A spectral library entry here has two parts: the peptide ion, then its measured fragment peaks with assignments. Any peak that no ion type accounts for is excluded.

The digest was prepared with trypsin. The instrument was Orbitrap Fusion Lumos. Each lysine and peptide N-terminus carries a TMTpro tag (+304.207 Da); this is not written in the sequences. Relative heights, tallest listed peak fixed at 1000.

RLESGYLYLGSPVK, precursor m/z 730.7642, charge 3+
- 136.075; 282 [immonium Y]
- 249.159; 74 [int YL-CO]
- 277.154; 54 [int YL]
- 305.213; 82 [cleaved tag]
- 324.223; 385 [y3 2+]
- 352.223; 35 [b3 2+]
- 367.739; 61 [y4 2+]
- 424.251; 67 [b5 2+]
- 451.319; 967 [y1]
- 505.782; 363 [b6 2+]
- 550.387; 349 [y2]
- 562.323; 772 [b7 2+]
- 643.855; 849 [b8 2+]
- 647.439; 1000 [y3]
- 700.397; 283 [b9 2+]
- 728.907; 314 [b10 2+]
- 734.470; 174 [y4]
- 772.423; 142 [b11 2+]
- 772.923; 191 [b11 2+ isotope]
- 791.492; 481 [y5]
- 830.468; 68 [b5-NH3]
- 904.576; 147 [y6]
- 982.562; 105 [a6]
- 993.530; 72 [b6-NH3]
- 1010.557; 206 [b6]
- 1095.644; 175 [p 2+]
- 1106.615; 65 [b7-NH3]
- 1123.640; 271 [b7]
- 1258.705; 157 [a8]
- 1286.703; 214 [b8]
- 1287.706; 225 [b8 isotope]
- 1371.791; 76 [a9]
- 1372.800; 91 [a9 isotope]
- 1399.796; 55 [b9]
- 1456.805; 75 [b10]
- 1515.841; 127 [a11]
- 1525.835; 36 [b11-H2O]
- 1543.841; 72 [b11]
- 1544.842; 113 [b11 isotope]
Assignment confidence: very strong, 99%

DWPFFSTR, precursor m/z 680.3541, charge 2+
- 120.081; 38 [immonium F]
- 175.119; 94 [y1]
- 217.134; 17 [int PF-CO]
- 245.128; 35 [int PF]
- 259.140; 25 [y2-NH3]
- 276.167; 20 [y2]
- 305.214; 28 [cleaved tag]
- 346.171; 30 [y3-NH3]
- 363.198; 32 [y3]
- 392.196; 32 [int PFF]
- 420.241; 235 [b1]
- 431.208; 20 [int WPF]
- 479.228; 20 [int PFFS]
- 493.239; 26 [y4-NH3]
- 510.265; 31 [y4]
- 578.327; 34 [a2]
- 606.321; 145 [b2]
- 657.332; 15 [y5]
- 671.346; 32 [p-H2O 2+]
- 703.371; 12 [b3]
- 737.360; 65 [y6-NH3]
- 754.386; 150 [y6]
- 822.447; 34 [a4]
- 850.441; 95 [b4]
- 922.453; 59 [y7-H2O]
- 923.440; 66 [y7-NH3]
- 940.465; 1000 [y7]
- 969.517; 18 [a5]
- 997.511; 25 [b5]
- 1084.542; 15 [b6]
Assignment confidence: very strong, 99%

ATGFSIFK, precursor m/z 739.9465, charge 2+
- 305.214; 487 [cleaved tag]
- 348.257; 91 [a1]
- 376.253; 237 [b1]
- 451.320; 1000 [y1]
- 477.300; 123 [b2]
- 534.320; 109 [b3]
- 598.387; 343 [y2]
- 653.390; 103 [a4]
- 681.392; 217 [b4]
- 711.471; 90 [y3]
- 750.409; 84 [b5-H2O]
- 768.421; 322 [b5]
- 798.504; 126 [y4]
- 853.514; 46 [a6]
- 863.493; 143 [b6-H2O]
- 881.505; 151 [b6]
- 945.575; 62 [y5]
- 1002.594; 90 [y6]
- 1028.577; 169 [b7]
- 1103.642; 204 [y7]
Assignment confidence: very strong, 99%